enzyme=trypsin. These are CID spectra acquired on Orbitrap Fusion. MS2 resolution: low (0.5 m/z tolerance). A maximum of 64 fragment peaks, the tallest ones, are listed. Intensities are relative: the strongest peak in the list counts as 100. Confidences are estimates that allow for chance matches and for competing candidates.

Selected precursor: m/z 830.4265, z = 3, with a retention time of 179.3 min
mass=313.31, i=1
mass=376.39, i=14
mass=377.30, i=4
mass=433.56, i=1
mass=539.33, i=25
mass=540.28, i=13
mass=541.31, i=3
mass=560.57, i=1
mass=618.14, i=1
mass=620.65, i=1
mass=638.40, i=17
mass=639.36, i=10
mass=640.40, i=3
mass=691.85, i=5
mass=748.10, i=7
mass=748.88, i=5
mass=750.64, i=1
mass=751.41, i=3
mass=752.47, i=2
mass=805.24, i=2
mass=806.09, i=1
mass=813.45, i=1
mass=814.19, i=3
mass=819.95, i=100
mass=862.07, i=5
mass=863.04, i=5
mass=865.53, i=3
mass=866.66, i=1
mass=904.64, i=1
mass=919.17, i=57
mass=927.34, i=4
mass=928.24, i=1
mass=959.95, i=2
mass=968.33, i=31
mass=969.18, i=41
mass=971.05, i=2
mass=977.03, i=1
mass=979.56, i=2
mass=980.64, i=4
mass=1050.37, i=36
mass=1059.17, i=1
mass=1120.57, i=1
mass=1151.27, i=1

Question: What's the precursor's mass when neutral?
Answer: The neutral mass is 2488.258 Da, from (m/z − 1.00728) × 3.

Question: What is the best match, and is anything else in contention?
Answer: (tmt)-ADAM(ox)TEAAEDFLNNIVYK(tmt)
Conf.: 99%

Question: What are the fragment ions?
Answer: {"376.39": "y1+ or y4++", "539.33": "y2+", "638.40": "y3+", "751.41": "y4+", "865.53": "y5+", "866.66": "y5+ isotope", "979.56": "y6+"}